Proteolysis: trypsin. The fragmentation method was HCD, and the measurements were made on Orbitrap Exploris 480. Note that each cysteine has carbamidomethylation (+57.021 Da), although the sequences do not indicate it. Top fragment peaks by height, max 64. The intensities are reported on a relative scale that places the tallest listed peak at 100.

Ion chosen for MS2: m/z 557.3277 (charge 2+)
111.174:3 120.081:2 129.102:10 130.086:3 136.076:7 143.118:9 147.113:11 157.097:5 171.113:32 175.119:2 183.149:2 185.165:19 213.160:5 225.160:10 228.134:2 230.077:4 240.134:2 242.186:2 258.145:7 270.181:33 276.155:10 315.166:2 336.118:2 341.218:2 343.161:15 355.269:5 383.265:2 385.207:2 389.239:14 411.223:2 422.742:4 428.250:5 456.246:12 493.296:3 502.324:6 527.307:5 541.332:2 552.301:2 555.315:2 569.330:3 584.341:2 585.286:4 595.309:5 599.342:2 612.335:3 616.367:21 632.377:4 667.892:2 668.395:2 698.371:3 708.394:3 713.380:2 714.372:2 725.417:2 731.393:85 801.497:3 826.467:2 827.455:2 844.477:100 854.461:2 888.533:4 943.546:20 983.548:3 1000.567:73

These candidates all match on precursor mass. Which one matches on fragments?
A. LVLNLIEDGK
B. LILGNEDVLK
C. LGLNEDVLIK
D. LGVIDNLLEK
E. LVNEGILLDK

D
b and y ions matched to peaks: 3 for A, 3 for B, 5 for C, 15 for D and 4 for E.

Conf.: near certain
Peak identities:
y7	844.48
y6	731.39
y9	1000.57
b3	270.18
b2	171.11
y5	616.37
y8	943.55
internal VI-CO	185.17
internal IDN	343.16
y3	389.24
internal IDNL	456.25
y1	147.11
y1-H2O	129.10
y2	276.16
a2	143.12
y2-H2O	258.15
y4	502.32
b6-NH3	595.31
internal VI	213.16
a4	355.27
internal GV	157.10
internal DN	230.08
y7 2+	422.74
b6	612.34
y1-NH3	130.09
b7-NH3	708.39
y9-NH3	983.55
y6-NH3	714.37
y7-H2O	826.47
internal NLL	341.22
y6-H2O	713.38
y7-NH3	827.46
internal NL	228.13
b7	725.42
internal GVID	385.21
a3	242.19
a6	584.34
y5-NH3	599.34
b4	383.27